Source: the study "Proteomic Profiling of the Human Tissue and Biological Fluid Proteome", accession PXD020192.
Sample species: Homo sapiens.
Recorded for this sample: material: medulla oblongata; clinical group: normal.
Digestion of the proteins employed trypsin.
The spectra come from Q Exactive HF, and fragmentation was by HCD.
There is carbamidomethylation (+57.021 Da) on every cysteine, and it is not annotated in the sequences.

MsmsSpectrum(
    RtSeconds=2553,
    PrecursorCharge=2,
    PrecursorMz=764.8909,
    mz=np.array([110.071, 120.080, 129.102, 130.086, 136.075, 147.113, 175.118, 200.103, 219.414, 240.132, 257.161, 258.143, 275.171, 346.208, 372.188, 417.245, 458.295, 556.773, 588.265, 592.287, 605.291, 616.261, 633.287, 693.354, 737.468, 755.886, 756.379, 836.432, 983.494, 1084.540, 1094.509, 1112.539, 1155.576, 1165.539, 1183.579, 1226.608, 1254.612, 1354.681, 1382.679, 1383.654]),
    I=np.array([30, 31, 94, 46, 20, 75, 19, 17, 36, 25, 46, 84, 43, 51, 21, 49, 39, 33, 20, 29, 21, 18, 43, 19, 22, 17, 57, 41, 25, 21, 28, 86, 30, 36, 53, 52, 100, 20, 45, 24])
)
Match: TSRYTLNFEAAQK
ID confidence: secure, 99%
Modified residues: none
Theoretical neutral mass: 1527.7682 Da
Error: -0.6 ppm
Matched intensity: 76%
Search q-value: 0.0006
Specificity: one end was not made by the enzyme
Interpreted peaks:
- 120.080: Imm-F
- 129.102: y1-H2O
- 130.086: y1-NH3
- 136.075: Imm-Y
- 147.113: y1
- 200.103: int(AQ)
- 257.161: y2-H2O
- 258.143: y2-NH3
- 275.171: y2
- 346.208: y3
- 417.245: y4
- 556.773: b9 2+
- 592.287: b10 2+
- 693.354: y6
- 755.886: p-H2O 2+
- 756.379: p-NH3 2+
- 836.432: b7
- 983.494: b8
- 1084.540: a9
- 1112.539: b9
- 1155.576: a10
- 1183.579: b10
- 1226.608: a11
- 1254.612: b11
- 1354.681: a12
- 1382.679: b12